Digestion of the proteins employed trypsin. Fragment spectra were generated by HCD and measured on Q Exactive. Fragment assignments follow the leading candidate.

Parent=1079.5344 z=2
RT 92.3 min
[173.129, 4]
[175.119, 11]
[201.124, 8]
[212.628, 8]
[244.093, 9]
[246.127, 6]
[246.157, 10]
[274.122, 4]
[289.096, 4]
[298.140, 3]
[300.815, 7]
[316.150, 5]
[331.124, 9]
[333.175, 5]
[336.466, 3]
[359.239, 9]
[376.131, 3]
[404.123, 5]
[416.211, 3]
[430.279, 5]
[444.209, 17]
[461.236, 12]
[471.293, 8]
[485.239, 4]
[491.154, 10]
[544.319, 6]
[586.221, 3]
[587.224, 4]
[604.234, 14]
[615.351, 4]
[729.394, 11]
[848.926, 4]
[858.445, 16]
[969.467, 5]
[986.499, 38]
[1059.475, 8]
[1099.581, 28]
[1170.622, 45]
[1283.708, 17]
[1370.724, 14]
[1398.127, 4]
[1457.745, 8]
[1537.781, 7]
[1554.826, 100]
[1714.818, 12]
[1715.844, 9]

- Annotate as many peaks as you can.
  175.119 y1 | 246.157 y2 | 359.239 y3 | 430.279 y4 | 544.319 y5 | 615.351 y6 | 729.394 y7 | 858.445 y8 | 986.499 y9 | 1099.581 y10 | 1170.622 y11 | 1283.708 y12 | 1370.724 y13 | 1457.745 y14 | 1554.826 y15 | 201.124 b2 | 316.150 b3 | 444.209 b4 | 604.234 b5 | 1059.475 b10 | 969.467 y9-NH3 | 1537.781 y15-NH3 | 848.926 y16-H2O++ | 298.140 b3-H2O | 586.221 b5-H2O | 173.129 a2 | 416.211 a4 | 244.093 int. DQ | 289.096 int. QC[Carbamidomethyl] | 331.124 int. SDQ | 404.123 int. DQC[Carbamidomethyl] | 491.154 int. SDQC[Carbamidomethyl]

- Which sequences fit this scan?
  ISDQC[Carbamidomethyl]PSSLAIQENANALAR
Confidence: 99%

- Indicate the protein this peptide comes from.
  Fructose-bisphosphate aldolase B (Aldob, P00884), residues 154 to 173.